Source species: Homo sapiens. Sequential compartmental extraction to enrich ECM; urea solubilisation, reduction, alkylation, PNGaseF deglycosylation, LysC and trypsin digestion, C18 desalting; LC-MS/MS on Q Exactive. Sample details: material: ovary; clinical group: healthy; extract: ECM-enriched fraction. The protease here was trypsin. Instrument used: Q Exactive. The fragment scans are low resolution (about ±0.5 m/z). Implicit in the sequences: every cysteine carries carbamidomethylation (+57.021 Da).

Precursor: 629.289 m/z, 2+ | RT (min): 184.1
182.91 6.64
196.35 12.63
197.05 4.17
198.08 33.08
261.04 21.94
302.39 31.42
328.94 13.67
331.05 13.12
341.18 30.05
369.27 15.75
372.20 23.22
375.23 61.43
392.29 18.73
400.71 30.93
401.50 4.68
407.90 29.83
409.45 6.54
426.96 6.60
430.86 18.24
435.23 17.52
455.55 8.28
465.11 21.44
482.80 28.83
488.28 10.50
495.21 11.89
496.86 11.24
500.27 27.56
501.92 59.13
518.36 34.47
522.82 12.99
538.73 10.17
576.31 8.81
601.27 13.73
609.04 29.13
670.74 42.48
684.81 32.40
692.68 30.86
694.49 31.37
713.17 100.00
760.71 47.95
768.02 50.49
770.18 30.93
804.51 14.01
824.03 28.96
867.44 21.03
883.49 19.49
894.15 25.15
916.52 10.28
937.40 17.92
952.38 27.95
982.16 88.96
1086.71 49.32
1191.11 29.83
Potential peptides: {"(carb)-MMEMFGLVEK": 0.90}
Mods: carbamylation on the N-terminus; Molecular formula: C54H88N12O16S3; Matched intensity: 26%; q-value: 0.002; From protein: Collagen alpha-1(XIV) chain (COL14A1, Q05707); Location: 1232-1241; Organism: Homo sapiens
Explained peaks: y3 = 375.23 | b3 = 435.23 | y4 = 488.28 | b5 = 713.17 | b6 = 770.18 | b7 = 883.49 | y8 = 952.38 | b8 = 982.16